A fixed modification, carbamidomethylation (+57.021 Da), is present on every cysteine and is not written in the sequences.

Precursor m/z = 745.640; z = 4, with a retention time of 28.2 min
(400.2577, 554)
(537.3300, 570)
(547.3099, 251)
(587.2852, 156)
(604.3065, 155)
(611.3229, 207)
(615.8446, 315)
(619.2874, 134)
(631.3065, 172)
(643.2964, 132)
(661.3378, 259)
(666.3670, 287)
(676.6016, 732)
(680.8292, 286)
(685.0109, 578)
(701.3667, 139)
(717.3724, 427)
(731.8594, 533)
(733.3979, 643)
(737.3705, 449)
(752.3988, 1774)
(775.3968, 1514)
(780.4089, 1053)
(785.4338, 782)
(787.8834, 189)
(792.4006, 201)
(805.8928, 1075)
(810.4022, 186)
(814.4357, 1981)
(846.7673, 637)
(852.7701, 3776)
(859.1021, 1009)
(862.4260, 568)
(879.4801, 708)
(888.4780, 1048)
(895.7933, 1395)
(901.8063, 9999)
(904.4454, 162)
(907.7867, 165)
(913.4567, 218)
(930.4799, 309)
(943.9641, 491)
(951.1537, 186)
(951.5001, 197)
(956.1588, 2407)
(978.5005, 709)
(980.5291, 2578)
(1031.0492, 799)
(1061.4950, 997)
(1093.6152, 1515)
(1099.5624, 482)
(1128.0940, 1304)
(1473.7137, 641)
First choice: LYFDSVGHYSRPDVLHLTVNEHPRK
Assignment confidence: 0.99
Modifications: none
Elemental formula: C135H203N39O38
Intensity explained: 68%
Ions assigned: 537.33 (y4+), 666.37 (y5+ +E), 780.41 (y6+ +N), 879.48 (y7+ +V), 980.53 (y8+ +T), 1093.62 (y9+ +L), 547.31 (y9++), 615.84 (y10++ +H), 1031.05 (y17++), 1099.56 (y18++ +H), 733.40 (y18+++), 1128.09 (y19++ +G), 752.40 (y19+++), 785.43 (y20+++ +V), 814.44 (y21+++ +S), 852.77 (y22+++ +D), 901.81 (y23+++ +F), 676.60 (y23++++), 956.16 (y24+++ +Y), 943.96 (b16++)

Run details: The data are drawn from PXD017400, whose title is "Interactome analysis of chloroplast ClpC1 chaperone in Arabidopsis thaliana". The sample material stems from Arabidopsis thaliana. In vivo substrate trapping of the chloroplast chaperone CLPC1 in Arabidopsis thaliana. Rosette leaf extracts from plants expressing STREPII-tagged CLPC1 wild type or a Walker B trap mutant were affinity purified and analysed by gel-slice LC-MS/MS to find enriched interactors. The sample: material: rosette leaf, StrepTactin affinity eluate. Proteolytic enzyme: trypsin. Instrument used: Q Exactive.